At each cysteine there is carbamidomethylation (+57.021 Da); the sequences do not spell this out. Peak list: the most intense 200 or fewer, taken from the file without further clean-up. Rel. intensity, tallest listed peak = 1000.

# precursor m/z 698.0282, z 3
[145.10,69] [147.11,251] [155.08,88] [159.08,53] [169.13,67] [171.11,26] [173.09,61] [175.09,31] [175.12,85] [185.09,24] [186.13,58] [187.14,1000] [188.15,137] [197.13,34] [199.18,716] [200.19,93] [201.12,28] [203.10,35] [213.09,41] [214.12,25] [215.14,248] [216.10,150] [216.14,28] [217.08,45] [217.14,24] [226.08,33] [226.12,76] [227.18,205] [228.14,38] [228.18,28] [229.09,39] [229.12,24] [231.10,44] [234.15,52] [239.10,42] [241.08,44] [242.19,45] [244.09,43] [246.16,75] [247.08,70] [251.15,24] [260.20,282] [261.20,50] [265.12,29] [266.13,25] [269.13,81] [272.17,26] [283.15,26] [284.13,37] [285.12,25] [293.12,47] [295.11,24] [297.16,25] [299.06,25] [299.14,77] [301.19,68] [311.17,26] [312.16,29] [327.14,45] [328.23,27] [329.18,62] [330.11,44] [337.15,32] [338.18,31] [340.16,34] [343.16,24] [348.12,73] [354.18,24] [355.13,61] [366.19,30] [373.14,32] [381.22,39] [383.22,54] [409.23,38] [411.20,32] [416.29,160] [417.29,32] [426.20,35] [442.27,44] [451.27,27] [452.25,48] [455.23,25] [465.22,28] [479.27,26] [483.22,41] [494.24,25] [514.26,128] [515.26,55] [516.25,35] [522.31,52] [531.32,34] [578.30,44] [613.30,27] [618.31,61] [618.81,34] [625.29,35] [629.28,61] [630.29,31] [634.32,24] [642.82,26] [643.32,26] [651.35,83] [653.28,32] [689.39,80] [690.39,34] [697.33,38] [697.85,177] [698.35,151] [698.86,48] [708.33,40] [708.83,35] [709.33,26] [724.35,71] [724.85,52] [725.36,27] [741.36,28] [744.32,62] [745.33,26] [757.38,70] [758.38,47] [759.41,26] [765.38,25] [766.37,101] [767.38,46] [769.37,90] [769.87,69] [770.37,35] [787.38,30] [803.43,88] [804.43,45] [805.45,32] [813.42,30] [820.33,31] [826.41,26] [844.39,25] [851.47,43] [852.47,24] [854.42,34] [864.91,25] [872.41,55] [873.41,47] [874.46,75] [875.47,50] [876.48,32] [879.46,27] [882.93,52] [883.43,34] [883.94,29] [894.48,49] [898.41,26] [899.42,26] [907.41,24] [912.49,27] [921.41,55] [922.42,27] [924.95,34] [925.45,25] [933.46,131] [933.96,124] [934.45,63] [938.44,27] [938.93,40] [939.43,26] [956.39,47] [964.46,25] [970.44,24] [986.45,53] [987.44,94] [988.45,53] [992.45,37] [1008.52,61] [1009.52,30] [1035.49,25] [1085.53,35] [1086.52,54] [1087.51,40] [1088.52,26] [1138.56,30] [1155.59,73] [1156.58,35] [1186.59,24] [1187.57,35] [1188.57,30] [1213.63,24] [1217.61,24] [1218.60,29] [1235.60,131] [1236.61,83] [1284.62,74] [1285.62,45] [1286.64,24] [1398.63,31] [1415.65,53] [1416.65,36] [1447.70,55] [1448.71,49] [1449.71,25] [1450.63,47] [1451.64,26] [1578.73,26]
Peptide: no reliable match
Observed mass: 2091.063 Da

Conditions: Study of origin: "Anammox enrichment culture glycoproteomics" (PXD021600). Organisms in this study: Candidatus Kuenenia stuttgartensis and Candidatus Brocadia sapporoensis. The digest was prepared with trypsin. Tandem mass spectra were obtained on Q Exactive by means of HCD fragmentation.